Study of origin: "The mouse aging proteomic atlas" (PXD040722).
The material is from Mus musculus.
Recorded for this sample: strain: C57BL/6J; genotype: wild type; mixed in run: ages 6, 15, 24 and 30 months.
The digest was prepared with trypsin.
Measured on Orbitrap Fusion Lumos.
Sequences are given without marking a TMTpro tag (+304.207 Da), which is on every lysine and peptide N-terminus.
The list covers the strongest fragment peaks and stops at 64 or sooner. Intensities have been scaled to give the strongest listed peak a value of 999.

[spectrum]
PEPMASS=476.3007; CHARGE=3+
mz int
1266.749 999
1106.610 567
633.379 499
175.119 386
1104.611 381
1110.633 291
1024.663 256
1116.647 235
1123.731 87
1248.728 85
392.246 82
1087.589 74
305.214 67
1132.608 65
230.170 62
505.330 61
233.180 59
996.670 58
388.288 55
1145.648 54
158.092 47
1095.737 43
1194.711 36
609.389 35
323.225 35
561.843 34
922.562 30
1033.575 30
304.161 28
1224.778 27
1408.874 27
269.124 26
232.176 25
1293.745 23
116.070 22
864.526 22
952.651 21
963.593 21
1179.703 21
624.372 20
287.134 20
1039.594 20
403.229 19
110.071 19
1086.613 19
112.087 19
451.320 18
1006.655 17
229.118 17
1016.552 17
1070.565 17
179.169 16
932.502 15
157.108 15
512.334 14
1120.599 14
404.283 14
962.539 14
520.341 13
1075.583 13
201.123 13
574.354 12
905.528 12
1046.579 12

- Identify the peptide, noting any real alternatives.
  #1 SLSKVER | 99%

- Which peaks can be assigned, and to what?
  112.087 Imm-R-NH3
157.108 y1-H2O
158.092 y1-NH3
175.119 y1
287.134 y2-NH3
304.161 y2
305.214 tag ion
392.246 b1
403.229 y3
505.330 b2
574.354 b3-H2O
905.528 y5-NH3
922.562 y5
996.670 a4
1006.655 b4-H2O
1024.663 b4
1095.737 a5
1123.731 b5

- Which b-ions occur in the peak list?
  b1, b2, b4 and b5.

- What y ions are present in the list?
  y1, y2, y3 and y5.

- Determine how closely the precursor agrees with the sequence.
  m/z (calc) = 476.3006; error = +0.1 ppm.